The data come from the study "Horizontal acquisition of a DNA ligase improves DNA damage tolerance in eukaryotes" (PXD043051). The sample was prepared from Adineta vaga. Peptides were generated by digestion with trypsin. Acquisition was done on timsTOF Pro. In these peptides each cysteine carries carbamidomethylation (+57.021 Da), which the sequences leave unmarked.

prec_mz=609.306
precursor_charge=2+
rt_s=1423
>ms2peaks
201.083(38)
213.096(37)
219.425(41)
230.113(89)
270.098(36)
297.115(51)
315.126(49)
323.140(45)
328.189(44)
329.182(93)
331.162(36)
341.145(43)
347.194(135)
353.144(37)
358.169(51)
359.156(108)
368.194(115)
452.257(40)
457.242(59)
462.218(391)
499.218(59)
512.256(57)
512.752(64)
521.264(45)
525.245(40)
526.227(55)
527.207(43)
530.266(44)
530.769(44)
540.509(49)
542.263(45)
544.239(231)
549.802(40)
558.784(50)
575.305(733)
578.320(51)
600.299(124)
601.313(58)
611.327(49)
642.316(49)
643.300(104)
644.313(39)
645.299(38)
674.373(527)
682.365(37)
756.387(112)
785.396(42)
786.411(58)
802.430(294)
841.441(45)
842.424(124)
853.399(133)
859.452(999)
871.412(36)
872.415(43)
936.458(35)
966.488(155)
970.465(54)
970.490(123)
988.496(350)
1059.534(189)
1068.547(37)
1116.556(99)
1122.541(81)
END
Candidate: TGAEGQVLDEAK (0.99)
Molecular formula: C50H84N14O21
Calculated mass: 1216.5935 Da
Bonds covered: 9 of 11
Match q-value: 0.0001
Marked peaks:
  230.113 b3
  328.189 int. VLD
  329.182 y3-H2O
  331.162 a4
  341.145 b4-H2O
  347.194 y3
  359.156 b4
  462.218 y4
  521.264 y10-H2O++
  526.227 b6-H2O
  527.207 b6-NH3
  530.266 y10++
  530.769 y10++ isotope
  544.239 b6
  558.784 y11++
  575.305 y5
  600.299 parent-H2O++
  643.300 b7
  674.373 y6
  756.387 b8
  785.396 y7-NH3
  802.430 y7
  841.441 y8-H2O
  842.424 y8-NH3
  853.399 b9-H2O
  859.452 y8
  871.412 b9
  970.490 y9-H2O
  988.496 y9
  1059.534 y10
  1116.556 y11